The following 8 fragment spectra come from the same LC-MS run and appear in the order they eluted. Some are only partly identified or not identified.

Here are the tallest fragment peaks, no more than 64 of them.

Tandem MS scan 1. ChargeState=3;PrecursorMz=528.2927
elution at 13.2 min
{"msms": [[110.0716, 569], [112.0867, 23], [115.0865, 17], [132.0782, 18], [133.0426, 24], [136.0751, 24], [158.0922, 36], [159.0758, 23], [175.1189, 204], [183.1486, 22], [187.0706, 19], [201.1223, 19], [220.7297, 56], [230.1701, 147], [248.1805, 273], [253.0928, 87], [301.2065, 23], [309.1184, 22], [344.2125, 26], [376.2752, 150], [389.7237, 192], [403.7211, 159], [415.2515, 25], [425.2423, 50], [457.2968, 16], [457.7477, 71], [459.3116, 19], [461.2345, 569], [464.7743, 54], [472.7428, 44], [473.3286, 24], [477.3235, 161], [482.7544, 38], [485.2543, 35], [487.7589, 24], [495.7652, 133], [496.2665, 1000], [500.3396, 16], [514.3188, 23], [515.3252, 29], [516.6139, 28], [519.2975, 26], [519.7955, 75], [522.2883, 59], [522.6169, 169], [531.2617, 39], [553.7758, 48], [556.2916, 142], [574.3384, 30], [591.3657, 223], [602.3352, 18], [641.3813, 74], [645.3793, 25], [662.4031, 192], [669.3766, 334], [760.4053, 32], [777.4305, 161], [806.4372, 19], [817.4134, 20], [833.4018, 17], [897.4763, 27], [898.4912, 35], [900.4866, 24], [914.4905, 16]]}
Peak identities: 110.0716 = immonium H; 159.0758 = int(SA); 187.0706 = int(DA); 230.1701 = intact tag; 253.0928 = int(HD); 301.2065 = b(1); 376.2752 = y(1); 403.7211 = b(6)++; 457.7477 = y(6)++; 459.3116 = y(2)-H2O; 461.2345 = b(7)++; 477.3235 = y(2); 485.2543 = b(3); 522.2883 = precursor-H2O+++; 522.6169 = precursor-NH3+++; 553.7758 = b(9)++; 556.2916 = b(4); 574.3384 = y(3)-NH3; 591.3657 = y(3); 641.3813 = a(5); 645.3793 = y(4)-NH3; 662.4031 = y(4); 669.3766 = b(5); 760.4053 = y(5)-NH3; 777.4305 = y(5); 806.4372 = b(6); 914.4905 = y(6)
Interpretation: [+229.1629]-AN[-17.0265]SALHDANTK[+229.1629] (55%)

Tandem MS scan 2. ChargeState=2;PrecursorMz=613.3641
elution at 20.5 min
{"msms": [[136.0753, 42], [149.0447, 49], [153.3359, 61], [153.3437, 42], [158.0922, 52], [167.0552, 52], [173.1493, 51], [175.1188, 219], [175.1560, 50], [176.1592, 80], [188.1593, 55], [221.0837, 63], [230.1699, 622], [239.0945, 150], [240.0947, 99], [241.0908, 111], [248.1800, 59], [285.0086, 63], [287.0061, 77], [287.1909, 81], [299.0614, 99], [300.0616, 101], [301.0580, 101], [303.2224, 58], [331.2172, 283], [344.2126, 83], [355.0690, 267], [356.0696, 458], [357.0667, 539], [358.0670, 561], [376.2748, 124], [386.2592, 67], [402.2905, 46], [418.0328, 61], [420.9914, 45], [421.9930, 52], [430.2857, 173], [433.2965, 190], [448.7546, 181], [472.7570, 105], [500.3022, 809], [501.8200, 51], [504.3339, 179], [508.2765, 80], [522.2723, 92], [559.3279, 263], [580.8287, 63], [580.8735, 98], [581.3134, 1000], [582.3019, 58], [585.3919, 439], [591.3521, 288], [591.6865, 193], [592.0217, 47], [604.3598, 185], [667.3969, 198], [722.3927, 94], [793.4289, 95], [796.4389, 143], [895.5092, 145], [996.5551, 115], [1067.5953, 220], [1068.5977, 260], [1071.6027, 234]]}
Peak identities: 136.0753 = immonium Y; 230.1699 = intact tag; 303.2224 = a(1); 331.2172 = b(1); 376.2748 = y(1); 402.2905 = a(2); 430.2857 = b(2); 433.2965 = y(2); 504.3339 = y(3); 559.3279 = b(3); 604.3598 = precursor-H2O++; 667.3969 = y(4); 722.3927 = b(4); 793.4289 = b(5); 796.4389 = y(5); 895.5092 = y(6)
Interpretation: [+229.1629]-TVEYAGK[+229.1629] (99%)
Formula: C50[13C]8H94N10[15N]2O16
Precursor error: +1.4 ppm

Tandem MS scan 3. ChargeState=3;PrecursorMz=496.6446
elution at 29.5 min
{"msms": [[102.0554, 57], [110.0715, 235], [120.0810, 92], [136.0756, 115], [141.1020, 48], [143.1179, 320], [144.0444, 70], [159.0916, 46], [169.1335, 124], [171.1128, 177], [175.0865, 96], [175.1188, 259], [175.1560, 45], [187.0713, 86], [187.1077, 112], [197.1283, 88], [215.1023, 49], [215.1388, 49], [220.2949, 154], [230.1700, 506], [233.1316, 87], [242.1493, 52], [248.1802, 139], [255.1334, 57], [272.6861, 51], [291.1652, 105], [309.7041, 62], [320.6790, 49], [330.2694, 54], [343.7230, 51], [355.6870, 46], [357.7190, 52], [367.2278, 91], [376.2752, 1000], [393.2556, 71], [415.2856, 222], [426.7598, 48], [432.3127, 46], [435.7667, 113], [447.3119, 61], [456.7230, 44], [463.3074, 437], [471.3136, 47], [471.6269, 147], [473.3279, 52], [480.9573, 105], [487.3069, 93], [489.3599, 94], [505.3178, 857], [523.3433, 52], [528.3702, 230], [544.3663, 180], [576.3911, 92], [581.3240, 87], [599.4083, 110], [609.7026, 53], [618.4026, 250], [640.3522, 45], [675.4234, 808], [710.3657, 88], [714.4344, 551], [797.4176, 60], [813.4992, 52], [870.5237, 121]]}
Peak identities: 102.0554 = immonium E; 143.1179 = int(GL-CO); 171.1128 = int(GL); 187.0713 = int(AD); 187.1077 = int(DV-CO); 215.1023 = int(DV); 230.1700 = intact tag; 242.1493 = int(GLA); 309.7041 = y(3)++; 330.2694 = a(1); 357.7190 = b(5)++; 376.2752 = y(1); 415.2856 = b(2); 426.7598 = b(7)-H2O++; 435.7667 = b(7)++; 487.3069 = y(2)-H2O; 505.3178 = y(2); 528.3702 = b(3); 599.4083 = b(4); 618.4026 = y(3); 675.4234 = y(4); 714.4344 = b(5); 813.4992 = b(6); 870.5237 = b(7)
Interpretation: K[+229.1629]GLADVGLEK[+229.1629] (95%)
Formula: C61[13C]8H120N14[15N]2O19
Precursor error: -0.3 ppm

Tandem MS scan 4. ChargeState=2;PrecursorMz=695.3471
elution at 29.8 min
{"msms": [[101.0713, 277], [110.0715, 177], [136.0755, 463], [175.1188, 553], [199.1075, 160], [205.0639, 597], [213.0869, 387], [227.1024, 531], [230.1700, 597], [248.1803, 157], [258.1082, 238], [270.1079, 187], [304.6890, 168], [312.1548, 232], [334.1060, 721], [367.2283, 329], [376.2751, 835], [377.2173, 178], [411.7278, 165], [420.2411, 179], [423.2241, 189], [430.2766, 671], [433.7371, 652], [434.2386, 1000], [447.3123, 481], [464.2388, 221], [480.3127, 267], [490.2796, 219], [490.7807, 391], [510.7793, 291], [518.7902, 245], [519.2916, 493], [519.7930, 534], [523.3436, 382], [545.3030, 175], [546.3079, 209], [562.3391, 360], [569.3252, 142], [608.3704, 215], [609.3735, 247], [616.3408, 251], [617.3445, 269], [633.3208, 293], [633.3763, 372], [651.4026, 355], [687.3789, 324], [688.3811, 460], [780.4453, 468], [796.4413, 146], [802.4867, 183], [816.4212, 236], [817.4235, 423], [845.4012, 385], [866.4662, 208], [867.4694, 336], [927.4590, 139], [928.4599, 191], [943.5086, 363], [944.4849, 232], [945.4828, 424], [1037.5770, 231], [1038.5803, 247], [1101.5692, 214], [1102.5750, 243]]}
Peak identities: 101.0713 = immonium Q; 136.0755 = immonium Y; 205.0639 = b(2); 230.1700 = intact tag; 270.1079 = b(3)-CH4SO; 334.1060 = b(3); 376.2751 = y(1); 519.7930 = y(6)-H2O++; 523.3436 = y(2); 651.4026 = y(3); 780.4453 = y(4); 943.5086 = y(5); 1038.5803 = y(6)-H2O
Interpretation: M[+15.9949]GELYEQFK[+229.1629] (90%)
Formula: C60[13C]4H97N12[15N]O19S
Precursor error: -3.8 ppm

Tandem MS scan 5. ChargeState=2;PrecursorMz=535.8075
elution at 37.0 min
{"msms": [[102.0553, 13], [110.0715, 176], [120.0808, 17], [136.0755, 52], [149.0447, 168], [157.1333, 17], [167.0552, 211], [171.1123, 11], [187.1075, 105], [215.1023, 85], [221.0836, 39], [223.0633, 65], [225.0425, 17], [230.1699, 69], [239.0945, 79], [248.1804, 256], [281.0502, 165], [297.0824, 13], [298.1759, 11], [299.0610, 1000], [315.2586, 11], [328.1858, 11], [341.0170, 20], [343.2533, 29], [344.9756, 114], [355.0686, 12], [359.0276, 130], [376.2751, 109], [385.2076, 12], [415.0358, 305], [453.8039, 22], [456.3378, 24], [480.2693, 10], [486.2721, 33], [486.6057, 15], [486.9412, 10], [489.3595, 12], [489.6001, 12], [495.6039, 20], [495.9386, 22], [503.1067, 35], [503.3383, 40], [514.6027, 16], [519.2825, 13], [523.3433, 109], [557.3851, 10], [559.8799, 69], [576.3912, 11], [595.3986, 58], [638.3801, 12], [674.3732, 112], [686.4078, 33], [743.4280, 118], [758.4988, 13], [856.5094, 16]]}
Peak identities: 120.0808 = immonium F; 136.0755 = immonium Y; 187.1075 = a(2); 215.1023 = b(2); 230.1699 = intact tag; 328.1858 = b(3); 376.2751 = y(1); 385.2076 = b(4); 523.3433 = y(2); 686.4078 = y(3); 743.4280 = y(4); 856.5094 = y(5)
Interpretation: DVIGYFK[+229.1629] (80%)

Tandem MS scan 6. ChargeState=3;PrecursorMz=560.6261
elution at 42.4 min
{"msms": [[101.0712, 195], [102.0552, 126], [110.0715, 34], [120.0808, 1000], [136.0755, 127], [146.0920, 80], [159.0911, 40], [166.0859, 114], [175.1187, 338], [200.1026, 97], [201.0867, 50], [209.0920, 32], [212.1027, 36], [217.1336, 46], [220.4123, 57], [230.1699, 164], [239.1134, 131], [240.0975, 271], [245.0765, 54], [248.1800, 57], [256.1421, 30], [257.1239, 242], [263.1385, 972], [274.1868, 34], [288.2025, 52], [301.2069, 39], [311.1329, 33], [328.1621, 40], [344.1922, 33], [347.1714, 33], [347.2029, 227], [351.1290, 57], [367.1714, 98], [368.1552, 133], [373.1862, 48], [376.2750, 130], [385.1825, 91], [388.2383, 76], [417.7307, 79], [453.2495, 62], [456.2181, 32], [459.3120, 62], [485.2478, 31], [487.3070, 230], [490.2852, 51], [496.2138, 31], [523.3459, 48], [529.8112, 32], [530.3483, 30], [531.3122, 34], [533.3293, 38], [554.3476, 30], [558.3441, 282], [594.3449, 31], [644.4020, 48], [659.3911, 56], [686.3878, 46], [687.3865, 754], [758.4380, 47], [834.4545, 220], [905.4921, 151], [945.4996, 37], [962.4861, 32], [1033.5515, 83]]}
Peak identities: 101.0712 = immonium Q; 102.0552 = immonium E; 120.0808 = immonium F; 166.0859 = y(1); 200.1026 = int(AQ); 201.0867 = int(AE); 230.1699 = intact tag; 257.1239 = int(QQ); 263.1385 = y(2); 301.2069 = b(1); 328.1621 = int(AQQ); 347.1714 = int(FAQ); 373.1862 = y(3)-H2O; 385.1825 = int(QQQ); 388.2383 = b(2); 456.2181 = int(AQQQ); 459.3120 = a(3); 487.3070 = b(3); 530.3483 = a(4); 558.3441 = b(4); 659.3911 = a(5); 687.3865 = b(5); 834.4545 = b(6); 905.4921 = b(7); 1033.5515 = b(8)
Interpretation: [+229.1629]-ASVAEFAQQQQPF (99%)
Formula: C73[13C]4H115N18[15N]O23
Precursor error: +2.8 ppm

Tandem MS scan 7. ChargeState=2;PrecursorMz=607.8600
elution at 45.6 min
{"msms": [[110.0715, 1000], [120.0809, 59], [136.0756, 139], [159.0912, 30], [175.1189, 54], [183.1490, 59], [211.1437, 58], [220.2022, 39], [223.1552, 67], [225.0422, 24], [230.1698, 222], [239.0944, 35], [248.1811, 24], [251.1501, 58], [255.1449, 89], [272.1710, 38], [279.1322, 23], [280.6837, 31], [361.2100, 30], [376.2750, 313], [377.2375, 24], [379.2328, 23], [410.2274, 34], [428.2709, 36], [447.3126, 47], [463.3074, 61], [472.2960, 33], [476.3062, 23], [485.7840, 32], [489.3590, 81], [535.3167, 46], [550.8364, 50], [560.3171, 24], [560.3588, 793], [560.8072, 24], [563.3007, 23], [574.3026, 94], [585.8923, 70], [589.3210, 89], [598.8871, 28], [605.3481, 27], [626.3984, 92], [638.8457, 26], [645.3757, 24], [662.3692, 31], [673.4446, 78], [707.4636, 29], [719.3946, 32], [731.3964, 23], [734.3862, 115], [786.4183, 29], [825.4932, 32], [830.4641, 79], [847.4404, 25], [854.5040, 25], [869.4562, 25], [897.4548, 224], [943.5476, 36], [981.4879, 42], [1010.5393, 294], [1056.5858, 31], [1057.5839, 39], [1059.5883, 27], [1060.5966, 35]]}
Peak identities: 175.1189 = y(1); 230.1698 = intact tag; 255.1449 = y(2)-NH3; 272.1710 = y(2); 361.2100 = b(1); 589.3210 = b(3); 626.3984 = y(6); 830.4641 = b(6); 854.5040 = y(8); 943.5476 = b(7)
Interpretation: [+229.1629]-MLDLAGIPR (65%)

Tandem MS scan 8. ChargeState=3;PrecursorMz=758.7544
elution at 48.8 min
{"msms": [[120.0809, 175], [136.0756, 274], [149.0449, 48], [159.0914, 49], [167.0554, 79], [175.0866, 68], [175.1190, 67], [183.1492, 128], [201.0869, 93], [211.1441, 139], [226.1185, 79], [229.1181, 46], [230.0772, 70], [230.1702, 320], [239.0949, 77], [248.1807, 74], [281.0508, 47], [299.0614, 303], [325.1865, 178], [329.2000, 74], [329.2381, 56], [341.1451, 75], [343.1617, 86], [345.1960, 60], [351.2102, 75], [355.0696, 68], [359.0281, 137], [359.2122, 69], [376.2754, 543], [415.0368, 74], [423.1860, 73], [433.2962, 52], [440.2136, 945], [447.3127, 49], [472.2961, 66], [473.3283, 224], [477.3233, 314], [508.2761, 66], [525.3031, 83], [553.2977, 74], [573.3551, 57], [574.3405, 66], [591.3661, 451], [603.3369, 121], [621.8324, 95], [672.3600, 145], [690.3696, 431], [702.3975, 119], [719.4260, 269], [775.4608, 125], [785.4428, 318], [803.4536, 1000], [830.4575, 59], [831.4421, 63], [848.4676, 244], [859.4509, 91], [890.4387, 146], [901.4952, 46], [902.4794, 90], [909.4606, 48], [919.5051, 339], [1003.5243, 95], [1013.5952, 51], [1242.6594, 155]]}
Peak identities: 183.1492 = int(IP-CO); 201.0869 = int(AE); 211.1441 = int(IP); 229.1181 = int(DI); 230.0772 = int(ND); 230.1702 = intact tag; 325.1865 = int(PLN); 343.1617 = int(LND); 351.2102 = y(4)-H2O++; 359.2122 = b(1); 376.2754 = y(1); 440.2136 = int(PLND); 472.2961 = b(2); 477.3233 = y(2); 553.2977 = int(PLNDI); 573.3551 = y(3)-H2O; 574.3405 = y(3)-NH3; 591.3661 = y(3); 603.3369 = b(3); 672.3600 = b(4)-H2O; 690.3696 = b(4); 702.3975 = y(4)-NH3; 719.4260 = y(4); 775.4608 = a(5); 785.4428 = b(5)-H2O; 803.4536 = b(5); 830.4575 = y(5)-H2O; 831.4421 = y(5)-NH3; 848.4676 = y(5); 901.4952 = y(6)-H2O; 902.4794 = y(6)-NH3; 919.5051 = y(6); 1013.5952 = b(7); 1242.6594 = b(9)
Interpretation: [+229.1629]-EIMSIPLNDIAEQNTK[+229.1629] (99%)
Formula: C93[13C]8H170N22[15N]2O32S
Precursor error: +3.1 ppm

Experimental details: Sample origin: Oceanidesulfovibrio marinus. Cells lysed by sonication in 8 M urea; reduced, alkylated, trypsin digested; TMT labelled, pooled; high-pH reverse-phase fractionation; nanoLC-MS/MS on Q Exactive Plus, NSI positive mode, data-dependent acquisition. The sample: run type: fraction series; strain: CS1; material: cells. Digestion: trypsin. Instrument: Q Exactive Plus, HCD.